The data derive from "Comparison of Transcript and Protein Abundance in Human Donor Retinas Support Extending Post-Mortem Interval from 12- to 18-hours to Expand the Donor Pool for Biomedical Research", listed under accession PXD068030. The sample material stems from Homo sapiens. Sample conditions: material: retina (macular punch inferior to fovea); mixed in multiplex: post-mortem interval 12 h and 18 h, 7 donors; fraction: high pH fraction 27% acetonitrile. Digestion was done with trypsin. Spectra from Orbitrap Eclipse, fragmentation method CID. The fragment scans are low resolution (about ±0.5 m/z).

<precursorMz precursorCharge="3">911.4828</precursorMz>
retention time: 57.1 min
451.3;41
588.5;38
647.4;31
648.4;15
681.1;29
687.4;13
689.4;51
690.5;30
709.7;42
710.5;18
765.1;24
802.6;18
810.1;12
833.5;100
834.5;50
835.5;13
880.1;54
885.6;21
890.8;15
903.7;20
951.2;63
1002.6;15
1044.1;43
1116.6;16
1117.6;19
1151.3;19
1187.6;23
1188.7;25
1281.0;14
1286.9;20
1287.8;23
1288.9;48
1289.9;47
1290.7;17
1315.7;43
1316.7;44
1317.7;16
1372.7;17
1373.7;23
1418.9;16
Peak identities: 451.3 is y1, 588.5 is y2, 689.4 is y3, 802.6 is y4, 903.7 is y5, 1002.6 is y6, 681.1 is y9++, 709.7 is y10++, 647.4 is b3, 833.5 is b5, 1116.6 is b7, 1187.6 is b8, 1315.7 is b9, 1372.7 is b10, 885.6 is y5-H2O, 648.4 is b3 isotope, 834.5 is b5 isotope, 1316.7 is b9 isotope
Interpretation: (tmtpro)-QVDGEPWAQGPC(cam)TVTITHK(tmtpro)
Confidence: 99%
Error: +0.6 ppm
Explained intensity: 52%
Backbone bonds with an ion: 12 of 18
Species: Homo sapiens
Peptide ends: one end was not made by the enzyme